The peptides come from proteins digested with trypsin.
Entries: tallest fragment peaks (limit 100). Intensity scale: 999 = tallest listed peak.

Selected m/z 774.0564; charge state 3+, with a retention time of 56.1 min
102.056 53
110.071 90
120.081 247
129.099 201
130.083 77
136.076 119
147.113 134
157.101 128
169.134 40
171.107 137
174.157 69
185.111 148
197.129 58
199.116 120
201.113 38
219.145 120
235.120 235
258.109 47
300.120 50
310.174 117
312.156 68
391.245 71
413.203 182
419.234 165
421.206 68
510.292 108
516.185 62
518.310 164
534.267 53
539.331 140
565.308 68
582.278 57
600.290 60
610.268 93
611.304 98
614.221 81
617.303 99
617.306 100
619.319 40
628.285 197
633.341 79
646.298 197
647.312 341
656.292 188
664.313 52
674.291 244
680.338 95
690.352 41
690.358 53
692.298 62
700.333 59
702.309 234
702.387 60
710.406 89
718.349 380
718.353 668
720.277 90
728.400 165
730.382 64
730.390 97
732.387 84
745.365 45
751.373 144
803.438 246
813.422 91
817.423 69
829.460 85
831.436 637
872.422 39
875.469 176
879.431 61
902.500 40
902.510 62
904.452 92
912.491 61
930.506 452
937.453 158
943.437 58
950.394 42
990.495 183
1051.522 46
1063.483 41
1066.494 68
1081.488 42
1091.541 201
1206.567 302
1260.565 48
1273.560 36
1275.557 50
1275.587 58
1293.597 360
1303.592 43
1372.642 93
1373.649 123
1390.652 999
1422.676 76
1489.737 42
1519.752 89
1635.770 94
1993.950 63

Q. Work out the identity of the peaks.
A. 110.071 -> imm(H); 120.081 -> imm(F); 136.076 -> imm(Y); 147.113 -> y1; 169.134 -> internal-PV-CO; 197.129 -> internal-PV; 235.120 -> internal-PH; 300.120 -> internal-PSN[Deamidated]; 310.174 -> y2; 312.156 -> internal-PVD; 413.203 -> b4; 510.292 -> y4; 518.310 -> internal-PHAIV; 617.303 -> internal-PVDPHA; 619.319 -> a6; 647.312 -> b6; 690.358 -> a7; 718.353 -> b7; 728.400 -> y6; 745.365 -> y13++; 803.438 -> a8; 813.422 -> b8-H2O; 831.436 -> b8; 875.469 -> y7; 902.510 -> a9; 912.491 -> b9-H2O; 930.506 -> b9; 990.495 -> y8; 1091.541 -> y9; 1206.567 -> y10; 1275.587 -> y11-H2O; 1293.597 -> y11; 1372.642 -> y12-H2O; 1373.649 -> y12-H2O M+1; 1390.652 -> y12; 1993.950 -> b19-NH3

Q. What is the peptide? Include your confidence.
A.
1. TPVDPHAIVPSN[Deamidated]TDFAFSLYK (confident)

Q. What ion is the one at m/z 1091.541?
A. m/z 1091.541 is y9: the last 9 residues (TDFAFSLYK), charge 1+.

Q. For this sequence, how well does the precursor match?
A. The mass error is +2.2 ppm, as the calculated m/z is 774.0547.

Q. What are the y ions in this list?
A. y1, y2, y4, y6, y7, y8, y9, y10, y11, y12 and y13.

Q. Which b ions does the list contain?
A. b4, b6, b7, b8 and b9.